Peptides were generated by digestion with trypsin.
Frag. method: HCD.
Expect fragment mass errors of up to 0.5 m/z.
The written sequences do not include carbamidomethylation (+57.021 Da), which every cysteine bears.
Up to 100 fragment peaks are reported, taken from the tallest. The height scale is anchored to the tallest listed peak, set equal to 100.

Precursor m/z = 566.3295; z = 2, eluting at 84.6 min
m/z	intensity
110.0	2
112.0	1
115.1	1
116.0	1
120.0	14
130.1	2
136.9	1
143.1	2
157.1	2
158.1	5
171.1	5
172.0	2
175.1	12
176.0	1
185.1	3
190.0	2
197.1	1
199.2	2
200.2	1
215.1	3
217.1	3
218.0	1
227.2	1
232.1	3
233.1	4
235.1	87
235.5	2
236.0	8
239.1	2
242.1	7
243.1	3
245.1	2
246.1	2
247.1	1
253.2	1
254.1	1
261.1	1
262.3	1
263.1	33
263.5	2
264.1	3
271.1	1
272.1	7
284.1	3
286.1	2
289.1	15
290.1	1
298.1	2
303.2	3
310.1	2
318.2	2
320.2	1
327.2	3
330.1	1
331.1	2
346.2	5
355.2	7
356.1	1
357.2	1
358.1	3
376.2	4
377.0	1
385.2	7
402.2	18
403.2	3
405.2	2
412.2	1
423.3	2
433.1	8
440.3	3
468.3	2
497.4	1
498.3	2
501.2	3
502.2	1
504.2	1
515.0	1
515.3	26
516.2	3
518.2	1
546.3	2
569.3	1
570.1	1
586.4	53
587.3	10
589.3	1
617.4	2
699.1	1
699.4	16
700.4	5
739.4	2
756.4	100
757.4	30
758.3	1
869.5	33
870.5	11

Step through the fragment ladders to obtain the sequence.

Converting the precursor at m/z 566.3295 (2+) to neutral mass gives 1130.644 Da.

y ladder, read from the C-terminal end, beginning with water plus a proton (19.018):
y1 175.1: +156.1 = R
y2 232.1: +57.0 = G
y3 289.1: +57.0 = G
y4 402.2: +113.1 = L/I
y5 515.3: +113.1 = L/I
y6 586.4: +71.1 = A
y7 699.4: +113.0 = L/I
y8 756.4: +57.0 = G
y9 869.5: +113.1 = L/I
From the last y ion to the intact peptide (MH+): 262.2 = a gap that could be D + F, or D + M(+15.99), or M + M, or V + Y

b series, read from the N-terminus, beginning at a proton (1.007):
b2 263.1: +262.1 = a gap that could be D + F, or D + M(+15.99), or M + M, or V + Y
b3 376.2: +113.1 = L/I
b4 433.1: +56.9 = G
b5 546.3: +113.2 = L/I

Combined: [gap 262.1]LGLALLGGR. These steps give only the mass of each gap. Mass does not tell L from I, so L stands for either.

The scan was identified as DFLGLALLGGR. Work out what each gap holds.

262.1: DF, 262.095 by calculation
Total: 1130.645 Da calculated, 1130.644 Da from the precursor.

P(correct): 0.99
Marked peaks:
175.1	y1
232.1	y2
289.1	y3
402.2	y4
515.3	y5
586.4	y6
699.4	y7
756.4	y8
869.5	y9
263.1	b2
376.2	b3
433.1	b4
546.3	b5
157.1	y1-H2O
158.1	y1-NH3
215.1	y2-NH3
272.1	y3-NH3
385.2	y4-NH3
739.4	y8-NH3
245.1	b2-H2O
358.1	b3-H2O
235.1	a2
120.0	imm F
377.0	b3 iso1
403.2	y4 iso1
516.2	y5 iso1
587.3	y6 iso1
700.4	y7 iso1
757.4	y8 iso1
870.5	y9 iso1